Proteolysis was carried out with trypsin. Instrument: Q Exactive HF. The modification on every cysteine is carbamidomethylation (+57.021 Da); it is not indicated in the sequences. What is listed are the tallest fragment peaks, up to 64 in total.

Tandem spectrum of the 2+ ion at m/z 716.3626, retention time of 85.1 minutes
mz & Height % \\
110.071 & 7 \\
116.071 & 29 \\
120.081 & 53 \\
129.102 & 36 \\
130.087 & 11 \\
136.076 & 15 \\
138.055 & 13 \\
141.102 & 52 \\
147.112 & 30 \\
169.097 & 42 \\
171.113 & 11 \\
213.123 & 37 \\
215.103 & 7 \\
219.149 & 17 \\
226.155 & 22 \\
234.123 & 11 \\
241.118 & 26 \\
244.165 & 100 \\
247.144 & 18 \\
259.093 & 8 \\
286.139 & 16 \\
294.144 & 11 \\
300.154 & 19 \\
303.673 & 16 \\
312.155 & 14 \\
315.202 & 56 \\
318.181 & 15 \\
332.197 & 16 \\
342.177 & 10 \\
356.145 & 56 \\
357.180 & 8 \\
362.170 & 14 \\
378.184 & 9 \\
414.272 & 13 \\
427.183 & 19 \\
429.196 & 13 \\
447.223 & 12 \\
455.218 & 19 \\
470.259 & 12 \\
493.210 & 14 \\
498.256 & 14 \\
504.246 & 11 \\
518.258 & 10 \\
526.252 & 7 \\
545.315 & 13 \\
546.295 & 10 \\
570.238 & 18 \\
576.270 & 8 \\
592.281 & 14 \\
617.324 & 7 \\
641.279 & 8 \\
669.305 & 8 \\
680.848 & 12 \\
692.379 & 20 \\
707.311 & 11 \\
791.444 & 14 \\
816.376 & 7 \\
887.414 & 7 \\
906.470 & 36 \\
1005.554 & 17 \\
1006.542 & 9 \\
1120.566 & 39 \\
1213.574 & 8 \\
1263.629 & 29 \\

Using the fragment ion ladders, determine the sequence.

With a charge of 2+, the precursor at m/z 716.3626 amounts to 1430.711 Da as a neutral molecule.

The y series is read from the C-terminus and starts from water plus a proton (19.018):
y1 147.112: +128.094 = K
y2 244.165: +97.053 = P
y3 315.202: +71.037 = A
y4 414.272: +99.070 = V
y5 545.315: +131.043 = M
y6 692.379: +147.064 = F
y7 791.444: +99.065 = V
y8 906.470: +115.026 = D
y9 1005.554: +99.084 = V
y10 1120.566: +115.012 = D
y11 1263.629: +143.063 = E(+14.02)
MH+ - last y ion: 168.09 = a gap consistent with A + P

b series, read from the N-terminus, beginning at a proton (1.007):
b2 169.097: +168.090 = a gap consistent with A + P
b3 312.155: +143.058 = E(+14.02)
b4 427.183: +115.028 = D
b5 526.252: +99.069 = V
b6 641.279: +115.027 = D
b8 887.414: +246.135 = a gap consistent with F + V

Result: [168.090]E[+14.0157]DVDVFMVAPK, incomplete where a mass is shown.

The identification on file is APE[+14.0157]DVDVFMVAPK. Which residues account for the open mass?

168.090 Da is AP, whose residues add up to 168.090.
Total: 1430.712 Da calculated, 1430.711 Da from the precursor.

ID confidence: strong
Assigned peaks: 244.17: y2; 356.15: int. PE[+14.0157]D; 315.20: y3; 120.08: Imm-F; 141.10: a2; 169.10: b2; 1120.57: y10; 213.12: int. PE[+14.0157]-CO; 129.10: y1-H2O; 906.47: y8; 147.11: y1; 1263.63: y11; 241.12: int. PE[+14.0157]; 226.16: y2-H2O; 692.38: y6; 427.18: b4; 570.24: int. PE[+14.0157]DVD; 247.14: int. VF; 1005.55: y9; 219.15: int. VF-CO; 362.17: int. DVF; 312.16: b3; 498.26: a5; 493.21: int. DVFM; 791.44: y7; 545.32: y5; 414.27: y4; 429.20: int. DVDV; 680.85: y12++; 171.11: int. VA; 130.09: y1-NH3; 294.14: b3-H2O; 378.18: int. VFM; 669.31: int. PE[+14.0157]DVDV; 641.28: b6; 259.09: int. E[+14.0157]D; 215.10: int. DV; 526.25: b5; 887.41: b8